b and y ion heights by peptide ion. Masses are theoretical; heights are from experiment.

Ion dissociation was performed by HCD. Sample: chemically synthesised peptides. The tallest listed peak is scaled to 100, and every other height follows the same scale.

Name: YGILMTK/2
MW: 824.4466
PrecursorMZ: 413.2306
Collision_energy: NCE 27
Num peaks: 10
147.113 8 y1
221.092 22 b2
248.160 24 y2
303.188 2 y5²⁺
334.176 8 b3
379.201 24 y3
447.260 1 b4
492.285 41 y4
605.369 28 y5
662.391 100 y6

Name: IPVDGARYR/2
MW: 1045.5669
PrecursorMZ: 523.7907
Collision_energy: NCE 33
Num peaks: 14
175.119 9 y1
211.144 6 b2
311.675 46 y5²⁺
338.182 2 y2
369.188 2 y6²⁺
418.722 2 y7²⁺
425.239 6 b4
467.249 100 y8²⁺
622.342 12 y5
709.399 1 b7
737.369 6 y6
836.437 5 y7
872.462 1 b8
933.490 5 y8

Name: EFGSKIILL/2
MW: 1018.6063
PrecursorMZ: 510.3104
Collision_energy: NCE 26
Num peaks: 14
132.102 100 y1
245.186 78 y2
277.118 14 b2
388.221 3 b7²⁺
444.763 3 b8²⁺
445.789 2 y8²⁺
549.267 3 b5
599.449 5 y5
662.351 14 b6
686.481 7 y6
743.503 57 y7
775.435 47 b7
888.519 28 b8
890.571 3 y8

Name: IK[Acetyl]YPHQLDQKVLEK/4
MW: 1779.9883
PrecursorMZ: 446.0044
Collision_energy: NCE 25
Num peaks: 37
147.113 16 y1
244.658 4 y4²⁺
276.155 8 y2
284.197 37 b2
308.705 3 y5²⁺
341.190 10 b5²⁺
372.734 57 y6²⁺
389.239 21 y3
405.219 14 b6²⁺
413.235 14 y10³⁺
430.248 3 y7²⁺
445.586 15 y11³⁺
447.260 8 b3
461.761 4 b7²⁺
464.926 8 b11³⁺
486.790 7 y8²⁺
488.308 25 y4
499.940 37 y12³⁺
519.274 91 b8²⁺
545.635 4 b13³⁺
550.819 10 y9²⁺
556.642 100 y13³⁺
583.304 7 b9²⁺
616.403 4 y5
619.349 13 y10²⁺
647.351 3 b10²⁺
667.875 45 y11²⁺
681.372 6 b5
696.885 3 b11²⁺
744.461 1 y6
749.407 3 y12²⁺
809.430 2 b6
859.488 3 y7
972.572 2 y8
1037.542 1 b8
1100.631 1 y9
1165.600 1 b9

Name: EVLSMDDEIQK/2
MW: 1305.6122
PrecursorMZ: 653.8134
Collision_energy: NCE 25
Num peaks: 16
147.113 11 y1
229.118 50 b2
275.171 8 y2
342.202 10 b3
388.255 5 y3
429.234 4 b4
439.700 3 y7²⁺
483.216 7 y8²⁺
517.298 4 y4
539.758 25 y9²⁺
589.292 2 y10²⁺
632.325 12 y5
747.352 47 y6
878.392 48 y7
965.424 100 y8
1078.509 65 y9

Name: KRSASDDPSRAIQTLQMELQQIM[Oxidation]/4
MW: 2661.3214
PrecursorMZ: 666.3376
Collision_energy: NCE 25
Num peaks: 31
166.053 100 y1
279.137 44 y2
380.683 6 b7²⁺
407.196 11 y3
471.580 8 b13³⁺
505.262 22 b14³⁺
535.254 8 y4
542.957 11 b15³⁺
585.643 31 b16³⁺
629.323 14 b17³⁺
642.836 6 b12²⁺
645.331 3 b6
648.339 11 y5
672.337 42 b18³⁺
706.866 11 b13²⁺
710.032 14 b19³⁺
752.718 17 b20³⁺
757.390 33 b14²⁺
760.358 6 b7
777.381 6 y6
795.404 42 b21³⁺
813.932 33 b15²⁺
833.099 19 b22³⁺
877.961 39 b16²⁺
908.422 8 y7
943.481 8 b17²⁺
1008.002 22 b18²⁺
1036.480 8 y8
1064.544 11 b19²⁺
1128.574 3 b20²⁺
1192.603 6 b21²⁺

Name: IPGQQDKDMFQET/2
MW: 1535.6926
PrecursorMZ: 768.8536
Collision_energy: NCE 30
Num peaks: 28
120.066 24 y1
211.144 20 b2
249.108 16 y2
268.166 6 b3
377.167 22 y3
396.224 17 b4
441.719 8 b8²⁺
507.216 9 y8²⁺
524.235 10 y4
524.283 8 b5
571.245 5 y9²⁺
580.774 12 b10²⁺
635.274 5 y10²⁺
639.310 24 b6
644.803 30 b11²⁺
655.276 4 y5
709.324 43 b12²⁺
712.312 100 y12²⁺
767.405 9 b7
882.432 16 b8
898.398 10 y7
1013.472 28 b9
1141.483 9 y9
1160.541 34 b10
1269.542 2 y10
1288.599 14 b11
1326.563 20 y11
1423.616 7 y12

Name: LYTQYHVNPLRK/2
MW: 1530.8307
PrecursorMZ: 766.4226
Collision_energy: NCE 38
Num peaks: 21
147.113 4 y1
277.155 53 b2
303.214 7 y2
378.202 11 b3
432.264 14 y7²⁺
506.261 7 b4
513.351 53 y4
513.796 13 y8²⁺
627.394 69 y5
628.349 15 y10²⁺
669.324 3 b5
709.881 8 y11²⁺
726.462 69 y6
806.383 11 b6
863.521 100 y7
905.452 3 b7
1019.495 5 b8
1026.584 76 y8
1154.643 25 y9
1255.691 35 y10
1418.754 5 y11

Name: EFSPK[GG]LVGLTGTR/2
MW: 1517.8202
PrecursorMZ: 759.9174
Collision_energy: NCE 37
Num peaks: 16
175.119 16 y1
276.167 2 y2
277.118 10 b2
333.188 9 y3
364.150 1 b3
434.236 18 y4
529.819 3 y9²⁺
547.320 9 y5
578.346 76 y10²⁺
604.341 91 y6
621.862 2 y11²⁺
703.410 93 y7
816.494 100 y8
1058.632 27 y9
1155.684 46 y10
1242.716 15 y11

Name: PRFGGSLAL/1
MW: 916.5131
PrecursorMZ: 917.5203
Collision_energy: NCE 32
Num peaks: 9
254.161 100 b2
401.230 12 b3
458.251 9 b4
515.273 22 b5
602.305 16 b6
664.366 14 y7
715.389 23 b7
786.426 61 b8
820.468 26 y8

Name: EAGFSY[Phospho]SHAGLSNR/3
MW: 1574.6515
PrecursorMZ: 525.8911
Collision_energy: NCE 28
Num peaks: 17
175.119 2 y1
201.087 3 b2
289.162 1 y2
376.194 5 y3
377.701 5 y7²⁺
421.217 8 y8²⁺
489.278 2 y4
542.732 19 y9²⁺
546.299 16 y5
586.248 100 y10²⁺
617.337 14 y6
659.782 10 y11²⁺
688.293 27 y12²⁺
723.812 3 y13²⁺
754.395 5 y7
841.427 5 y8
1171.489 1 y10